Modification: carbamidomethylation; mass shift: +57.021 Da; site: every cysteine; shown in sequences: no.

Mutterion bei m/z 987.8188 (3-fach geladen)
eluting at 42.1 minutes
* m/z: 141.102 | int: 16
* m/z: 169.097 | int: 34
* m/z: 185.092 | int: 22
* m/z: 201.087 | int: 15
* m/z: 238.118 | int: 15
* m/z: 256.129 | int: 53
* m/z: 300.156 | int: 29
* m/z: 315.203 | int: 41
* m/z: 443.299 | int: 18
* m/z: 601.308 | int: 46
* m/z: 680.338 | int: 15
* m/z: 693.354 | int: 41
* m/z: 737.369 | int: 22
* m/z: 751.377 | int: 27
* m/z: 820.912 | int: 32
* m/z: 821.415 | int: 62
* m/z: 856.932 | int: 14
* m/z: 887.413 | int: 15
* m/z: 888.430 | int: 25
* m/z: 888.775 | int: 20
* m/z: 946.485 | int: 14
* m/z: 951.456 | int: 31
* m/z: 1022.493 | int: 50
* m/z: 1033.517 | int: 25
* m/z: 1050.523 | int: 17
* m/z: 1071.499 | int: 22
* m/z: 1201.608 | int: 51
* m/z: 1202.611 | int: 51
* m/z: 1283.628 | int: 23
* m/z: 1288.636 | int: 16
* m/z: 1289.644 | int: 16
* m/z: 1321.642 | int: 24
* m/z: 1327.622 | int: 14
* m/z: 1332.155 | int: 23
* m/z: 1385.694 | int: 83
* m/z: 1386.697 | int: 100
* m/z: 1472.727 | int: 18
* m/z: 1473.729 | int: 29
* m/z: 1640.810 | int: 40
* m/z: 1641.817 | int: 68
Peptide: LADPPAGAGASAAAEAPASPSPASSSAEEKPAK
Assignment confidence: 0.90
PTMs: none; Precursor error: -0.6 ppm; Matched intensity: 76%; Backbone bonds with an ion: 13 of 32; Protein match: Transmembrane protein (TGME49_313070, S8GC70); Location: 150-182; Organism: Toxoplasma gondii; Stretches of unproven order: L1-D3, P4-A8, G9-A10, S11-A13, A14-A16, P17-A18, P22-A23, S25-E29, P31-K33
Annotation: 315.20 [y3] | 443.30 [y4] | 946.49 [y9] | 1033.52 [y10] | 1201.61 [y12] | 601.31 [y12++] | 1288.64 [y13] | 1385.69 [y14] | 1472.73 [y15] | 1640.81 [y17] | 820.91 [y17++] | 300.16 [b3] | 693.35 [b8] | 821.42 [b10] | 1050.52 [b13] | 1321.64 [b16] | 141.10 [int(PA-CO)] | 169.10 [int(PA)] | 185.09 [int(SP)] | 201.09 [int(AE)] | 238.12 [int(PAS-H2O)] | 256.13 [int(PAS)] | 1202.61 [y12 M+1] | 1289.64 [y13 M+1] | 1386.70 [y14 M+1] | 1473.73 [y15 M+1] | 1641.82 [y17 M+1]

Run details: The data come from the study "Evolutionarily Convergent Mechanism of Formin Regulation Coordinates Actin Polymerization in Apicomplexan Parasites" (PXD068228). The biological source of the sample is Toxoplasma gondii ME49. Conditions of this sample: strain: ME49; extract: in-gel tryptic digest. The proteins had been digested by trypsin. Analysis was carried out on Orbitrap Eclipse.